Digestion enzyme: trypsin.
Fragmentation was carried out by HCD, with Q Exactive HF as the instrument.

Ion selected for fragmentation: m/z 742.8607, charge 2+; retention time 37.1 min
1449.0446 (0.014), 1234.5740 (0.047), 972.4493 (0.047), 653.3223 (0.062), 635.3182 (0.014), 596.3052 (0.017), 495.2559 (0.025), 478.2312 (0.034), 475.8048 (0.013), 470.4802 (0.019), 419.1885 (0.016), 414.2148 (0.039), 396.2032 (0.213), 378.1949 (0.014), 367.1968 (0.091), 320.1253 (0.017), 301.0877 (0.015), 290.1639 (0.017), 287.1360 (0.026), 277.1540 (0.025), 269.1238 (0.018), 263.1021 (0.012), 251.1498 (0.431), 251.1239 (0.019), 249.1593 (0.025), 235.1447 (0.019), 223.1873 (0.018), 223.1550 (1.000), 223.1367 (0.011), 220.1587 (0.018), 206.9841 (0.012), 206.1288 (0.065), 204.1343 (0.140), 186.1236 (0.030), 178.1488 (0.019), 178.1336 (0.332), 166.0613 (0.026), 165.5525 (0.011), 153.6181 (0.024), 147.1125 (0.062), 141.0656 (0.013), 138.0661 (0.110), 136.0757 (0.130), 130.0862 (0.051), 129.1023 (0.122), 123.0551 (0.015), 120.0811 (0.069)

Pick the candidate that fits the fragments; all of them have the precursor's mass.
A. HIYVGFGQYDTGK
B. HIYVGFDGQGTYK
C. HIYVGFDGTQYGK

HIYVGFDGTQYGK (C). How many b and y ions match? 6 for A, 7 for B and 10 for C.

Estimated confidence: near certain
Peaks accounted for: 120.0811: imm F | 129.1023: y1-H2O | 130.0862: y1-NH3 | 136.0757: imm Y | 147.1125: y1 | 186.1236: y2-H2O | 204.1343: y2 | 223.1550: a2 | 249.1593: int(IY-CO) | 251.1498: b2 | 263.1021: int(FD) | 269.1238: int(GTQ-H2O) | 277.1540: int(IY) | 287.1360: int(GTQ) | 320.1253: int(GFD) | 367.1968: y3 | 396.2032: b3-H2O | 414.2148: b3 | 478.2312: y4-NH3 | 495.2559: y4 | 596.3052: y5 | 635.3182: y6-H2O | 653.3223: y6 | 972.4493: y9 | 1234.5740: y11